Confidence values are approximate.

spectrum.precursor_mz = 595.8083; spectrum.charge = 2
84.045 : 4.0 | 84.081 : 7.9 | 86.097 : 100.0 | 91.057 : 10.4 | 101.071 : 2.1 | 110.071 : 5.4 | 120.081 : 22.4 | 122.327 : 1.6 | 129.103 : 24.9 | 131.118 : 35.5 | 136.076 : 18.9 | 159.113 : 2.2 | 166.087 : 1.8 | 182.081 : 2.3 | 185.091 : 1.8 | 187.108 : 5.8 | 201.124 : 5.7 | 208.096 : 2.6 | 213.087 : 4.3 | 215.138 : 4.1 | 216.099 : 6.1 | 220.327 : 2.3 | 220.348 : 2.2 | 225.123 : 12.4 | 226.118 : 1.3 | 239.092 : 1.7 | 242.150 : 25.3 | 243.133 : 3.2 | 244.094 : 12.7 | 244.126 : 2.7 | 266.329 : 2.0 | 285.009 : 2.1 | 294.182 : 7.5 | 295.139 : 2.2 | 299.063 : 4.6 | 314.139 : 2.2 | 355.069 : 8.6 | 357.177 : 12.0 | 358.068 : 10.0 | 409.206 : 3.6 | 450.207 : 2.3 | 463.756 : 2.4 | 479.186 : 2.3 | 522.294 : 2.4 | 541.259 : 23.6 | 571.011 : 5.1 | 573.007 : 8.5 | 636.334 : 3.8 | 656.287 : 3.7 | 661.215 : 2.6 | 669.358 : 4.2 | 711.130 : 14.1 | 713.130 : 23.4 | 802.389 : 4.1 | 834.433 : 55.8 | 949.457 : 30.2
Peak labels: 84.045 Q-NH3 immonium, 84.081 K-NH3 immonium, 86.097 L/I immonium, 101.071 Q immonium, 120.081 F immonium, 166.087 y1+, 185.091 int(DP-CO), 213.087 int(DP), 216.099 int(TN), 225.123 b2-NH3+, 242.150 b2+, 244.094 int(QD), 294.182 y2+, 357.177 b3+, 409.206 y3+, 522.294 y4+, 541.259 int(PTNLD), 636.334 y5+, 669.358 int(PTNLDK), 834.433 y7+, 949.457 y8+
Candidates:
1) LQDPTNLDKF, probability 99%
PTMs: none | Calculated mass: 1189.5979 Da | Explained intensity: 60% | Order taken from the database: L1-Q2, P4-T5

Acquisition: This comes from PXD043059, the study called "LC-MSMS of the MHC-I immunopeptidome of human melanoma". Organism of origin: Homo sapiens. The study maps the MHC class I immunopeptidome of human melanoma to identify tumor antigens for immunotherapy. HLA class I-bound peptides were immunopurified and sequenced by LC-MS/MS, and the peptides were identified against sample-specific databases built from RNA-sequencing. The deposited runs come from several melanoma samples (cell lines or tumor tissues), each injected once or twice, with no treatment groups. Sample conditions: extract: MHC class I immunoprecipitated peptides. The peptides under study were measured in the absence of a protease digestion step. Recorded on orbitrap.